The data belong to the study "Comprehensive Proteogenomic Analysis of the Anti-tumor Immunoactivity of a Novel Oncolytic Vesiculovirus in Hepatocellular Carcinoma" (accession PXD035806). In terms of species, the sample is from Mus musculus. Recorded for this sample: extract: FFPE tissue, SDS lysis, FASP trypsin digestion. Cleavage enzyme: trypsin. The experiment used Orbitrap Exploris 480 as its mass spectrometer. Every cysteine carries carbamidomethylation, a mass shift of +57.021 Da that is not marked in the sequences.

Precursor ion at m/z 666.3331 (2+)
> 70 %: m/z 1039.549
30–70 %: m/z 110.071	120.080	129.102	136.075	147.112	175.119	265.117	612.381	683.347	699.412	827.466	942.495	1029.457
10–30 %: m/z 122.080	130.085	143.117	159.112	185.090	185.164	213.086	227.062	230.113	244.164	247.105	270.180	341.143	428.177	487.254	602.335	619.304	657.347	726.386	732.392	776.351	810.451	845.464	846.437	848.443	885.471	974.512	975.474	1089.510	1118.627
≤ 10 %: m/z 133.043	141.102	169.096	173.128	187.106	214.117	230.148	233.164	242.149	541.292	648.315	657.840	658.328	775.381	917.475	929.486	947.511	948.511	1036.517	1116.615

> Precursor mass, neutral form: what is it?
1330.652 Da, which is the difference m/z − 1.00728 multiplied by 2.

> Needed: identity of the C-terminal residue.
That is arginine (R).

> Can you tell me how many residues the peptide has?
Residues: 11.

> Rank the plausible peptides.
EYPDQSPVLQR
How sure: near certain

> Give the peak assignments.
[(136.075, "Y immonium"), (175.119, "y1"), (265.117, "a2"), (341.143, "internal-PDQ"), (428.177, "internal-PDQS"), (612.381, "y5"), (699.412, "y6"), (810.451, "y7-NH3"), (827.466, "y7"), (942.495, "y8"), (1039.549, "y9")]

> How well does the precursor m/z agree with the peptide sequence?
We calculate m/z 666.3331, so the error is -0.1 ppm.

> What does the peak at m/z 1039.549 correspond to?
The peak at m/z 1039.549 is the ion y9, which here means the last 9 residues (PDQSPVLQR), charge 1+.

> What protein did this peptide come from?
Receptor-interacting serine/threonine-protein kinase 1 (Ripk1, Q60855), residues 308 to 318.